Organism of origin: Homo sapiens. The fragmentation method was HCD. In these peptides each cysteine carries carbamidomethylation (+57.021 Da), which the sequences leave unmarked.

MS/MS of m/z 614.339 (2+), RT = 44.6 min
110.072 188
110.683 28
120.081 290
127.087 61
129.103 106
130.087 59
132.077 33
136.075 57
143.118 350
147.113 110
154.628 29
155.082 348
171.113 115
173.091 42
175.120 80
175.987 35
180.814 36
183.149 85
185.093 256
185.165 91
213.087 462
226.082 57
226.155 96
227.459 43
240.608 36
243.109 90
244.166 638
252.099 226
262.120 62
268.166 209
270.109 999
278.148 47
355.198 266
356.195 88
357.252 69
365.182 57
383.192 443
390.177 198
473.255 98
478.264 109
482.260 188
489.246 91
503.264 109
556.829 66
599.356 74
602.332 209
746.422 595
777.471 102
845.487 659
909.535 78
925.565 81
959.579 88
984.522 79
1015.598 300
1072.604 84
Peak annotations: y(1) +K 147.11; y(2) +P 244.17; y(3) +L 357.25; y(5) +NQ 599.36; y(6) +F 746.42; y(7) +V 845.49; y(9) +GL 1015.60; y(10)++ +P 556.83; b(2) +DP 213.09; b(3) +G 270.11; b(4) +L 383.19; b(5) +V 482.26; b(9) 984.52; y(1)-H2O 129.10; y(1)-NH3 130.09; y(2)-H2O 226.16; b(3)-H2O 252.10; b(4)-H2O 365.18; a(2) 185.09; a(4) 355.20; int. PG-CO 127.09; int. GL-CO 143.12; int. PG 155.08; int. GL 171.11; int. NQ 243.11; int. FN 262.12; int. PGL 268.17; int. NQL 356.20; int. FNQ 390.18; int. VFNQ 489.25; int. FNQL 503.26; imm F 120.08
Interpretation: DPGLVFNQLPK 0.99
Modified residues: none | Molecular formula: C57H90N14O16 | Explained intensity: 82% | Backbone bonds with an ion: 9 of 10 | Source protein: Oxidative stress-induced growth inhibitor 1 (OSGIN1, Q9UJX0) | Location: 321-331 | Taxon: Homo sapiens | Measured neutral mass: 1226.663 Da | Stretches of unproven order: N7-Q8